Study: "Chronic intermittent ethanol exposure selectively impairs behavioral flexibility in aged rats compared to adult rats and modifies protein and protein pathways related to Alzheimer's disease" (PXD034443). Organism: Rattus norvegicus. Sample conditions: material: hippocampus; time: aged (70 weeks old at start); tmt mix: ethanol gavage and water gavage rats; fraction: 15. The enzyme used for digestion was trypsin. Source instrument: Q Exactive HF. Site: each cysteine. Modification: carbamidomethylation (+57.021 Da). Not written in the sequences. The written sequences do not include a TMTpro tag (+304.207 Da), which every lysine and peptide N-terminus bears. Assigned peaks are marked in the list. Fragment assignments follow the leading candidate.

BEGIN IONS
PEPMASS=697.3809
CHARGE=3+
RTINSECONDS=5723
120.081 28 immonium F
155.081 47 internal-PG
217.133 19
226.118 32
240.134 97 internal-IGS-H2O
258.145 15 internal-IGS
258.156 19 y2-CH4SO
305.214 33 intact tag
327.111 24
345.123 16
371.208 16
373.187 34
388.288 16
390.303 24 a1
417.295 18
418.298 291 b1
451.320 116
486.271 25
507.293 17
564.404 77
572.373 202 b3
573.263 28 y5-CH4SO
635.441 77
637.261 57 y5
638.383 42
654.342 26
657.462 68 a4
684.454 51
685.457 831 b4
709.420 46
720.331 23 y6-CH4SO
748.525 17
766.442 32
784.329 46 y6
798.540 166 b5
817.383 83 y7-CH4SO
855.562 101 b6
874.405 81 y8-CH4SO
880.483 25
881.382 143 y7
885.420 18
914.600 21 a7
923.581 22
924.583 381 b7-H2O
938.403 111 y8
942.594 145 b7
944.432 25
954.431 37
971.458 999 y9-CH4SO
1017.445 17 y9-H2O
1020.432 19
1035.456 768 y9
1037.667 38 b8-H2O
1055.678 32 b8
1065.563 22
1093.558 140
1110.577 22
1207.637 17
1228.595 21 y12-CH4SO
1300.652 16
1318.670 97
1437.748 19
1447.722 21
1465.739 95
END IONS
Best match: LPGLIGSIPGPFGEEM[Oxidation]R
Conf.: 99%
Other contenders: n/a
Molecular formula: C88[13C]7H153N21[15N]2O27S | Calculated monoisotopic mass: 2089.1203 Da | Error: +0.3 ppm | Matched intensity: 79% | Bonds covered: 11 of 16 | Organism: Rattus norvegicus | Order not shown by the fragments: P2-G3, G13-R17